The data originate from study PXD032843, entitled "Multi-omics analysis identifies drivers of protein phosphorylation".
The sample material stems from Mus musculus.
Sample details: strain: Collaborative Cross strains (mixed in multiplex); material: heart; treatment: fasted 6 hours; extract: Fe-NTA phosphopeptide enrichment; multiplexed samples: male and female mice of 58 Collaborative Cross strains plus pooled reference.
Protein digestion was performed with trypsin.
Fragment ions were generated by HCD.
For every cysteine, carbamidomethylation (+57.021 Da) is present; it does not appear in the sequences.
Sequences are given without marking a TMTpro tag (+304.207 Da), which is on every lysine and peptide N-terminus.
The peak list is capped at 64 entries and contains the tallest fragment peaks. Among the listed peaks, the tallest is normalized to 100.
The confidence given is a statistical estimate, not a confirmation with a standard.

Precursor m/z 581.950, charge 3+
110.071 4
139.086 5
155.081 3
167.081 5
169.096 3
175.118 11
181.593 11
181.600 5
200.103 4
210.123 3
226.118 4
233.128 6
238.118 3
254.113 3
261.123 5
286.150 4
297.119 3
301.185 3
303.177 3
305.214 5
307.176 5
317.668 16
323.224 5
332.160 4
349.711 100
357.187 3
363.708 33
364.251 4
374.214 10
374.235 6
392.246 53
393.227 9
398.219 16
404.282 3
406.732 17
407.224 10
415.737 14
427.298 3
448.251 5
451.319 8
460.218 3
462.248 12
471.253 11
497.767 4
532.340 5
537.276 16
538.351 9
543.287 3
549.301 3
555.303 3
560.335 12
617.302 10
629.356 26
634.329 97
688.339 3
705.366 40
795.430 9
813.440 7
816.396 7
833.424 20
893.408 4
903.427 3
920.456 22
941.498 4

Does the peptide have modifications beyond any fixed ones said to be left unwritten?
Yes, it has phosphorylation on S4.

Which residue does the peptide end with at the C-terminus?
R, that is, arginine.

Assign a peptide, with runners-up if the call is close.
SPAS(ph)PSQAPYAQR
Est. probability: 0.99
Alternative assignments: none found

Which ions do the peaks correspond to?
634.329 y(5)
392.246 b(1)
705.366 y(6)
629.356 b(4)-H3PO4
920.456 y(8)
833.424 y(7)
537.276 y(4)
317.668 y(5) 2+
560.335 b(3)
175.118 y(1)
374.214 y(3)
617.302 y(5)-NH3
813.440 b(6)-H3PO4
816.396 y(7)-NH3
233.128 internal PY-CO
305.214 cleaved tag
261.123 internal PY
532.340 a(3)
332.160 internal APY
893.408 b(6)-H2O
286.150 y(2)-NH3
941.498 b(7)-H3PO4
200.103 internal QA
364.251 a(1)
303.177 y(2)
357.187 y(3)-NH3
688.339 y(6)-NH3
460.218 internal QAPY
903.427 y(8)-NH3
169.096 internal PA

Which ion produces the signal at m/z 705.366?
m/z 705.366 = y(6); the last 6 residues (APYAQR), charge 1+.

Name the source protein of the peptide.
Cytoplasmic polyadenylation element-binding protein 3 (Cpeb3, Q7TN99), residues 194 to 206.

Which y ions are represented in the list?
y1, y2, y3, y4, y5, y6, y7 and y8.

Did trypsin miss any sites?
Zero missed sites.